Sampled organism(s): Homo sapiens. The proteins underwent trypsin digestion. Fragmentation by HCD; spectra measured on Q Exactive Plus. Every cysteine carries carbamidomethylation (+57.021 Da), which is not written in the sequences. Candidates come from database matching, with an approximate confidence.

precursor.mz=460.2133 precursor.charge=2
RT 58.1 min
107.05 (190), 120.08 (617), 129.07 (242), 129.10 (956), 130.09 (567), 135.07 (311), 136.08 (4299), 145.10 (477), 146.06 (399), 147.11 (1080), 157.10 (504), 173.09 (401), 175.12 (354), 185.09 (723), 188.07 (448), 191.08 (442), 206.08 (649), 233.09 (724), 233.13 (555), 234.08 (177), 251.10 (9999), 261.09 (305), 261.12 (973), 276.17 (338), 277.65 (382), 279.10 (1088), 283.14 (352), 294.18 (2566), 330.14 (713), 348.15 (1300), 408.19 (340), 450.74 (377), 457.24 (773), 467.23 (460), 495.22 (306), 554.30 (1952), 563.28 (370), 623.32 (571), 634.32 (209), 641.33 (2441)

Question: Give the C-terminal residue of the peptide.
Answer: Lysine, written K.

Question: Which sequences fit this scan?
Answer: DYSPYFK (0.99)

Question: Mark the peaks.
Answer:
m/z 120.08: Imm-F
m/z 129.10: y1-H2O
m/z 130.09: y1-NH3
m/z 136.08: Imm-Y
m/z 147.11: y1
m/z 157.10: int. SP-CO
m/z 185.09: int. SP
m/z 233.13: int. PY-CO
m/z 251.10: a2
m/z 261.09: b2-H2O
m/z 261.12: int. PY
m/z 276.17: y2-H2O
m/z 277.65: y4 2+
m/z 279.10: b2
m/z 294.18: y2
m/z 330.14: int. YSP-H2O
m/z 348.15: int. YSP
m/z 408.19: int. PYF
m/z 457.24: y3
m/z 495.22: int. SPYF
m/z 554.30: y4
m/z 623.32: y5-H2O
m/z 641.33: y5

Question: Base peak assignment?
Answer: mz=251.10; ion=a2; description=the first 2 residues (DY), charge 1+, minus CO

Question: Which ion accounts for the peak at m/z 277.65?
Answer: m/z 277.65 is labelled y4 2+, which refers to the last 4 residues (PYFK), charge 2+.

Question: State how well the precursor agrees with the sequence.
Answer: The error is -0.3 ppm relative to the theoretical m/z of 460.2134.

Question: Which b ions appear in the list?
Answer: b2.